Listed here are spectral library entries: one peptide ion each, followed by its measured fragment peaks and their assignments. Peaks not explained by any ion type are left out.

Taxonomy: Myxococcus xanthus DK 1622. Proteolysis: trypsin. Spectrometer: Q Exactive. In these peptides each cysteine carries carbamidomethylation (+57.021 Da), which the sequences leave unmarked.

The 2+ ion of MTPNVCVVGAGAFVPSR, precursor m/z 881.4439
175.119 [10.4] (y1+)
184.108 [9.4] (internal-PN-CO)
205.100 [10.6] (a2+)
212.103 [86.3] (internal-PN)
233.095 [7.3] (b2+)
260.106 [6.9] (internal-VC)
311.171 [64.5] (internal-PNV)
342.177 [5.7] (y3-NH3+)
359.205 [69.6] (y3+)
412.220 [5.6] (internal-TPNV)
444.194 [5.6] (b4+)
458.274 [13.1] (y4+)
471.202 [23.6] (internal-PNVC)
525.250 [7.5] (b5-H2O+)
543.260 [9.8] (b5+)
570.270 [24.4] (internal-PNVCV)
605.341 [9.9] (y5+)
669.340 [14.2] (internal-PNVCVV)
715.384 [12.8] (y7-H2O+)
733.399 [34.4] (y7+)
765.398 [23.9] (y15++)
804.437 [15.9] (y8+)
861.457 [100.0] (y9+)
960.526 [83.3] (y10+)
1059.594 [34.8] (y11+)
1219.626 [77.3] (y12+)
1318.693 [20.0] (y13+)
1432.731 [7.7] (y14+)
1529.792 [14.0] (y15+)
Assignment confidence: near certain

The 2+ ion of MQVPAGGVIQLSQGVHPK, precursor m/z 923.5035
129.103 [2.2] (y1-H2O+)
141.102 [3.6] (internal-PA-CO)
147.113 [1.3] (y1+)
169.097 [5.1] (internal-PA)
226.118 [4.2] (internal-PAG)
226.155 [1.2] (y2-H2O+)
232.111 [2.3] (a2+)
235.120 [2.1] (internal-HP)
243.079 [7.8] (b2-NH3+)
244.166 [19.7] (y2+)
260.106 [100.0] (b2+)
268.164 [1.4] (internal-VPA)
283.141 [8.6] (internal-PAGG)
359.174 [18.3] (b3+)
363.215 [1.3] (y3-H2O+)
381.224 [10.3] (y3+)
382.209 [16.1] (internal-PAGGV)
495.293 [5.9] (internal-PAGGVI)
537.313 [5.0] (y5+)
623.346 [5.2] (y12-NH3++)
660.377 [1.6] (y13++)
665.370 [2.2] (y6+)
735.910 [1.2] (y15-NH3++)
744.420 [34.2] (y15++)
752.405 [11.6] (y7+)
793.950 [5.7] (y16++)
865.488 [10.5] (y8+)
976.518 [4.3] (y9-NH3+)
993.546 [13.8] (y9+)
1106.630 [16.6] (y10+)
1205.687 [2.1] (y11+)
1319.751 [10.3] (y13+)
1390.774 [5.4] (y14+)
1470.807 [1.4] (y15-NH3+)
1487.832 [50.6] (y15+)
Assignment confidence: near certain

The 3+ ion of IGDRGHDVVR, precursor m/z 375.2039
86.097 [100.0] (L/I immonium)
110.072 [22.5] (H immonium)
112.087 [4.2] (R-NH3 immonium)
143.118 [3.0] (a2+)
158.092 [3.4] (y1-NH3+)
171.113 [2.3] (b2+)
175.119 [21.8] (y1+)
253.093 [1.4] (internal-HD)
257.161 [3.0] (y2-NH3+)
274.186 [4.7] (y2+)
313.175 [2.8] (y5++)
329.155 [2.1] (internal-GDR)
373.256 [14.4] (y3+)
411.224 [2.5] (y7-NH3++)
419.735 [9.7] (y7++)
477.250 [3.3] (y8++)
488.287 [6.8] (y4+)
496.753 [3.1] (y9-H2O++)
497.248 [6.1] (y9-NH3++)
505.760 [63.7] (y9++)
682.363 [3.0] (y6+)
Assignment confidence: near certain

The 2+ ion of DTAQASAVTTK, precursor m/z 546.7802
84.045 [25.0] (Q-NH3 immonium)
84.081 [28.5] (K-NH3 immonium)
88.040 [9.4] (a1+)
101.071 [33.1] (Q immonium)
129.102 [42.6] (y1-H2O+)
130.086 [18.5] (y1-NH3+)
145.097 [5.4] (internal-TA-CO)
147.113 [28.7] (y1+)
155.082 [13.6] (internal-TA-H2O)
172.108 [6.4] (internal-AQ-CO)
173.092 [7.2] (internal-TA)
189.087 [73.9] (a2+)
199.071 [100.0] (b2-H2O+)
200.103 [40.7] (internal-AQ)
201.124 [7.6] (internal-VT)
203.102 [5.9] (internal-TT)
217.082 [54.9] (b2+)
240.134 [5.1] (internal-SAV-H2O)
248.160 [19.2] (y2+)
258.145 [6.6] (internal-SAV)
270.108 [60.0] (b3-H2O+)
288.120 [10.8] (b3+)
329.181 [7.6] (internal-ASAV)
349.208 [44.7] (y3+)
394.220 [14.6] (y8-H2O++)
416.175 [7.2] (b4+)
430.229 [6.8] (y9-NH3++)
448.278 [12.0] (y4+)
519.316 [13.2] (y5+)
606.346 [50.6] (y6+)
659.365 [5.5] (y7-H2O+)
677.382 [76.1] (y7+)
787.432 [6.0] (y8-H2O+)
788.417 [27.7] (y8-NH3+)
805.443 [24.0] (y8+)
859.452 [6.6] (y9-NH3+)
876.480 [25.3] (y9+)
Assignment confidence: near certain

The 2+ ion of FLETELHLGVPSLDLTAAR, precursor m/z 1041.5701
175.119 [15.3] (y1+)
223.155 [4.2] (internal-LH-CO)
233.165 [9.4] (a2+)
243.134 [3.3] (internal-LE)
251.150 [11.3] (internal-LH)
261.159 [10.4] (b2+)
390.203 [3.7] (b3+)
407.237 [5.3] (internal-HLGV)
473.232 [3.0] (b4-H2O+)
531.326 [27.1] (y5+)
602.281 [11.8] (b5-H2O+)
620.289 [12.5] (b5+)
675.379 [12.0] (y13++)
705.379 [4.0] (a6+)
733.378 [4.5] (b6+)
846.961 [3.8] (y16++)
870.432 [37.7] (b7+)
943.519 [83.2] (y9+)
983.518 [26.2] (b8+)
1032.553 [5.0] (precursor-H2O++)
1033.060 [10.0] (precursor-NH3++)
1099.609 [100.0] (y11+)
1139.610 [25.8] (b10+)
1212.694 [51.8] (y12+)
1349.748 [36.1] (y13+)
1462.845 [5.5] (y14+)
Assignment confidence: very likely

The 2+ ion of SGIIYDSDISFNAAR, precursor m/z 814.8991
120.081 [6.3] (F immonium)
136.076 [12.9] (Y immonium)
143.118 [6.2] (internal-GI-CO)
145.061 [2.4] (b2+)
171.113 [5.6] (internal-GI)
175.119 [15.9] (y1+)
199.180 [3.4] (internal-II-CO)
201.123 [2.4] (internal-IS)
227.175 [2.4] (internal-II)
230.150 [11.9] (a3+)
240.135 [1.7] (b3-H2O+)
246.156 [2.6] (y2+)
249.160 [14.1] (internal-IY-CO)
251.101 [1.8] (internal-YD-CO)
257.124 [2.7] (internal-NAA)
258.145 [100.0] (b3+)
277.154 [2.0] (internal-IY)
279.097 [3.0] (internal-YD)
317.190 [1.9] (y3+)
343.234 [6.4] (a4+)
371.228 [14.3] (b4+)
392.180 [2.7] (internal-IYD)
431.236 [3.1] (y4+)
578.305 [6.7] (y5+)
665.337 [32.3] (y6+)
778.420 [23.0] (y7+)
893.449 [10.1] (y8+)
980.481 [35.9] (y9+)
1077.503 [2.2] (y10-H2O+)
1095.505 [59.4] (y10+)
1240.562 [3.2] (y11-H2O+)
1241.550 [1.9] (y11-NH3+)
1258.571 [97.0] (y11+)
1371.655 [19.7] (y12+)
Assignment confidence: near certain